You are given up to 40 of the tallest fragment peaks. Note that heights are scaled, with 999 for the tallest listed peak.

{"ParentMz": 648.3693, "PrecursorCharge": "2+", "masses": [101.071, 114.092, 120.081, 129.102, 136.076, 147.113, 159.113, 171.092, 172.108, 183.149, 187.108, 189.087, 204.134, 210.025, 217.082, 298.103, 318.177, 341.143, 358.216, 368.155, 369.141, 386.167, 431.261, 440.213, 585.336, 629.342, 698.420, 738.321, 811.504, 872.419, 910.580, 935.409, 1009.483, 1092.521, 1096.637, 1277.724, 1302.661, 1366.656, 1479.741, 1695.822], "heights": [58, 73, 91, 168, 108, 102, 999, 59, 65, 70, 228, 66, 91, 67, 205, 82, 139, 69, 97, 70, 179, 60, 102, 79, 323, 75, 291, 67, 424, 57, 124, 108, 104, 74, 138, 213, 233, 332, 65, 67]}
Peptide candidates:
- QADAVLLGAVGGPK (probable)
Mods: none | Formula: C57H98N16O18 | Calculated monoisotopic mass: 1294.7245 Da | Intensity explained: 35% | Bond coverage: 6 of 13
Peaks accounted for:
y9	811.504
y7	585.336
y8	698.420
b4-NH3	369.141
y1-H2O	129.102
y12	1096.637
y10	910.580
y1	147.113
b3-NH3	298.103
b4-H2O	368.155
a2	172.108
b4	386.167
a1	101.071

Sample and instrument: The protein sample was treated with trypsin for digestion. Note that fragments of known charge are reported as if singly charged.